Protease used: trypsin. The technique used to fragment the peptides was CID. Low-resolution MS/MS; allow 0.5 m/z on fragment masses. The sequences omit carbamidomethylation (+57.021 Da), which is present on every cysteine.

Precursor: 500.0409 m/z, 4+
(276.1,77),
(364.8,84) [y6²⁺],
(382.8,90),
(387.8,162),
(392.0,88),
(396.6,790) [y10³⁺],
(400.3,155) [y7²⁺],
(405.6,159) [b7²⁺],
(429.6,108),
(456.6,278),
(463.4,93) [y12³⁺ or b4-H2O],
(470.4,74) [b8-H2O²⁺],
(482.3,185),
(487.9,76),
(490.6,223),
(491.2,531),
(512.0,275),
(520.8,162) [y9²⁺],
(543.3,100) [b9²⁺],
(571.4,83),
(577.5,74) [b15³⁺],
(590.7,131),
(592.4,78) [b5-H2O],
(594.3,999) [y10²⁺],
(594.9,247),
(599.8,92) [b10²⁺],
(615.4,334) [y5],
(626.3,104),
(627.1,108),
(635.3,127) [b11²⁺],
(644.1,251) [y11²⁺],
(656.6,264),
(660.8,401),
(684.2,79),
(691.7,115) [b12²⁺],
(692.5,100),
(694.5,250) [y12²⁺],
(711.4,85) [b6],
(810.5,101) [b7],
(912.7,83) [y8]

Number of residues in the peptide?
Its length is 17 residues.

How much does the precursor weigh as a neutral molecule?
1996.134 Da, found by subtracting 1.00728 from the m/z and multiplying the difference by 4.

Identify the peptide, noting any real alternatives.
QK(+8)DTETVFQLALPHLIK(+8) (confidence 99%)

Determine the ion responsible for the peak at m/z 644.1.
m/z: 644.1 | Ion: y11²⁺ | Description: the last 11 residues (VFQLALPHLIK), charge 2+

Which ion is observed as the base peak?
That's y10²⁺ at m/z 594.3, in other words the last 10 residues (FQLALPHLIK), charge 2+.

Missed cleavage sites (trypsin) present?
No, none.